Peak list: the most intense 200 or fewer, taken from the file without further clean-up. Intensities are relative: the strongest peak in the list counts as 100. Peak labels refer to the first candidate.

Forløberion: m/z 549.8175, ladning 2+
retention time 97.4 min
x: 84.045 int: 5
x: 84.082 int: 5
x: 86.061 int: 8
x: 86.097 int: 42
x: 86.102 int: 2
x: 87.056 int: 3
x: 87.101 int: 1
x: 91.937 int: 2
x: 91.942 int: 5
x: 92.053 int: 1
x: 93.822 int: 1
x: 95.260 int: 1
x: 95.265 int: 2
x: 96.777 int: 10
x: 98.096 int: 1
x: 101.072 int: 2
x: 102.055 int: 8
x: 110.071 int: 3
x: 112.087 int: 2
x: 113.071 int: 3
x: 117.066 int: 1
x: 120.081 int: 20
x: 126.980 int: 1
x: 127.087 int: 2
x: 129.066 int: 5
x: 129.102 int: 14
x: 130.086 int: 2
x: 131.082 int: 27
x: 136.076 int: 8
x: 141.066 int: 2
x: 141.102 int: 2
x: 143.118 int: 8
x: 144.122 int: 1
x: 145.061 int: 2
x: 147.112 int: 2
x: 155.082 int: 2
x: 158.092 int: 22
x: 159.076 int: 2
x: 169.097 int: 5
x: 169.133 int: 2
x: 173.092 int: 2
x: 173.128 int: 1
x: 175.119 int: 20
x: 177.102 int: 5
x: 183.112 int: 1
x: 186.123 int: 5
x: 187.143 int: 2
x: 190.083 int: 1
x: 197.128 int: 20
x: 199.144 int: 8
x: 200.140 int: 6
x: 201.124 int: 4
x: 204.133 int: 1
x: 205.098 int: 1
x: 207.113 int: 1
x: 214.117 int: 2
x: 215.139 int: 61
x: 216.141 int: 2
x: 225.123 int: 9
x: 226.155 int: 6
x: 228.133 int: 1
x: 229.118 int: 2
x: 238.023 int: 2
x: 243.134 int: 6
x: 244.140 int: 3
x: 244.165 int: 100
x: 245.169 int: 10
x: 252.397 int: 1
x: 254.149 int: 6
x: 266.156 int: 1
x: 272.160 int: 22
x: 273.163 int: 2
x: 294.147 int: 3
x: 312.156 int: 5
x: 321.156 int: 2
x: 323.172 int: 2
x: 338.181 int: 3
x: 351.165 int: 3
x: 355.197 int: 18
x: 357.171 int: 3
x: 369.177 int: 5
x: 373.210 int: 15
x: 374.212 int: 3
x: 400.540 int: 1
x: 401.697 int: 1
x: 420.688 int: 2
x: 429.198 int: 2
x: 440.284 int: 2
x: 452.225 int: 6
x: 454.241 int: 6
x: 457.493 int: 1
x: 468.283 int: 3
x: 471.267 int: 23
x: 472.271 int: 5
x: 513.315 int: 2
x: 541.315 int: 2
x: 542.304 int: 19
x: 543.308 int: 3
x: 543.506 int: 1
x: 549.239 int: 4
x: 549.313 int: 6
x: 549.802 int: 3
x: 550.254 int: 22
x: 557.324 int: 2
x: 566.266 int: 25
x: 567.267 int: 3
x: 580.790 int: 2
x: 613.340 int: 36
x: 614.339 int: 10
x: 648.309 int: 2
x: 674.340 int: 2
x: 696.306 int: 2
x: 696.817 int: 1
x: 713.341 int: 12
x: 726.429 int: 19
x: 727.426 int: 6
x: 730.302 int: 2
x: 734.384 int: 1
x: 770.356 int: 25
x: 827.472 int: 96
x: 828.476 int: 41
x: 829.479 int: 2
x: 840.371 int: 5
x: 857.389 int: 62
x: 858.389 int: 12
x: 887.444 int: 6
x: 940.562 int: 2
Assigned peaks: y1 = 175.119 | y5 = 471.267 | y6 = 542.304 | y7 = 613.340 | y8 = 726.429 | y9 = 827.472 | y10 = 940.562 | b1 = 159.076 | b2 = 272.160 | b3 = 373.210 | b5 = 557.324 | y1-17 = 158.092 | y5-17 = 454.241 | b2-18 = 254.149 | b3-18 = 355.197 | b4-18 = 468.283 | a1 = 131.082 | a2 = 244.165 | GA-28 internal = 101.072 | PG-28 internal = 127.087 | GA internal = 129.066 | AP-28 internal = 141.102 | PG internal = 155.082 | AP internal = 169.097 | IT-28 internal = 187.143 | IT-18 internal = 197.128 | IT internal = 215.139 | L/I immonium = 86.097 | R-17 immonium = 112.087 | L/I immonium 13C = 87.101 | IT internal 13C = 216.141 | a2 13C = 245.169 | b2 13C = 273.163 | b3 13C = 374.212 | y5 13C = 472.271 | y6 13C = 543.308 | y7 13C = 614.339 | y8 13C = 727.426 | y9 13C = 828.476 | y9 13C2 = 829.479
Possible sequences: {"[Carbamidomethyl]-TITIAAPGAAR": "likely"}

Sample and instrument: The proteins had been digested by trypsin. Spectra from Q Exactive, fragmentation method HCD.